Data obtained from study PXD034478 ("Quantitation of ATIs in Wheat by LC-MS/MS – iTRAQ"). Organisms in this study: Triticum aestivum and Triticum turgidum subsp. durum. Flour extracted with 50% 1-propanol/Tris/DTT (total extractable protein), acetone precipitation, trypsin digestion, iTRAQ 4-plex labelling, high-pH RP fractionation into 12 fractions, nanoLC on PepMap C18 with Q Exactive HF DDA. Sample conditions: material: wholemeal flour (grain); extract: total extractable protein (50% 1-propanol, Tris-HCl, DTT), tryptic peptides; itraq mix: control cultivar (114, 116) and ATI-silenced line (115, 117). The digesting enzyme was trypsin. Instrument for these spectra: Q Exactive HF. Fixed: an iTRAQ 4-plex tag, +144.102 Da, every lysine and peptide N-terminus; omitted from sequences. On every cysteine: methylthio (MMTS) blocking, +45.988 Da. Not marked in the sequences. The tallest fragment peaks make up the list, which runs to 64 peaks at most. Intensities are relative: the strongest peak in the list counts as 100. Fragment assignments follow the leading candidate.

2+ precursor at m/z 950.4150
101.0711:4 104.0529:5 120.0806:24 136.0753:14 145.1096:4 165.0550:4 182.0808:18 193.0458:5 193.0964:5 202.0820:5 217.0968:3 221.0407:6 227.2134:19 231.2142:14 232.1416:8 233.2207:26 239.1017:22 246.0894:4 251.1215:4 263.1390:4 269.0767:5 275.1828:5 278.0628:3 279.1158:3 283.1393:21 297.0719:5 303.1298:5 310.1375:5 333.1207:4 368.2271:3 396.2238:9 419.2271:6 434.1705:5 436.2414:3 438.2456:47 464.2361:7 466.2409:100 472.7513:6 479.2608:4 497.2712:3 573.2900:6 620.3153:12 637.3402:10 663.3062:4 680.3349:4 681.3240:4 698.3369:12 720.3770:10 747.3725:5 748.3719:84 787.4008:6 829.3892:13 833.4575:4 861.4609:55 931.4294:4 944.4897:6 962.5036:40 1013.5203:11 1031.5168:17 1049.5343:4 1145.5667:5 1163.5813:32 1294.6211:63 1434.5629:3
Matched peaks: 466.24 -> b3; 748.37 -> b6; 1294.62 -> b11; 861.46 -> b7; 438.25 -> a3; 962.50 -> b8; 1163.58 -> b10; 120.08 -> imm(F); 239.10 -> y2; 283.14 -> int(PGQ); 182.08 -> y1; 1031.52 -> b9-H2O; 136.08 -> imm(Y); 620.32 -> b5; 720.38 -> a6; 396.22 -> int(PGQI); 232.14 -> b1; 944.49 -> b8-H2O; 221.04 -> int(CA); 297.07 -> int(FC); 104.05 -> imm(M); 193.05 -> int(CA-CO); 1145.57 -> b10-H2O; 202.08 -> int(SN); 303.13 -> int(TSN); 434.17 -> int(TSNM); 310.14 -> y3; 275.18 -> a2; 269.08 -> int(FC-CO); 101.07 -> imm(Q); 333.12 -> int(SNM); 145.11 -> cleaved tag; 833.46 -> a7; 246.09 -> int(NM); 1049.53 -> b9; 251.12 -> int(MF-CO); 497.27 -> int(PGQIT); 279.12 -> int(MF); 278.06 -> int(CAG)
Likeliest peptide: SAYPGQITSNMFCAGY (confidence 0.99)
Monoisotopic mass: 1898.8123 Da | Error: +1.6 ppm | Share of listed intensity explained: 78% | Backbone bonds with an ion: 12 of 15 | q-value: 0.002 | Protein match: Serine protease 1 (PRSS1, P00760) | Protein positions: 173-188 | Species: Bos taurus | Peptide ends: one end was not made by the enzyme | Residues whose order the peaks leave open: A2-Y3, P4-G5, F12-C13